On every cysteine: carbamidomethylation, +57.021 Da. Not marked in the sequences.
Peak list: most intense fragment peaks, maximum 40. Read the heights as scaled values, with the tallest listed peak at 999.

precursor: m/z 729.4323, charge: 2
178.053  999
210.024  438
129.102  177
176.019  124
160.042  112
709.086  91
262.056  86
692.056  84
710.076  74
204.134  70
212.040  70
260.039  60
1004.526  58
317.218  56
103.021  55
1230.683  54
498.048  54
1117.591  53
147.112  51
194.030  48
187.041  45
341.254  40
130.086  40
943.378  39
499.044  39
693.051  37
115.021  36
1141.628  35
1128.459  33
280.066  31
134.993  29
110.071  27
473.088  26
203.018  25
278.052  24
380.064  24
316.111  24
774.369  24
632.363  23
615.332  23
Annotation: 129.102 -> y1-H2O, 130.086 -> y1-NH3, 147.112 -> y1, 204.134 -> y2, 317.218 -> y3, 341.254 -> b3, 615.332 -> y6-NH3, 632.363 -> y6, 1004.526 -> y9, 1117.591 -> y10, 1141.628 -> b10, 1230.683 -> y11
Peptide: KVILKEDVTDLGK (90%)
Molecular formula: C65H116N16O21
Precursor error: -0.0 ppm
Explained intensity: 20%

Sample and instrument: Sample from Arabidopsis thaliana. Digested with trypsin. The instrument used was Q Exactive.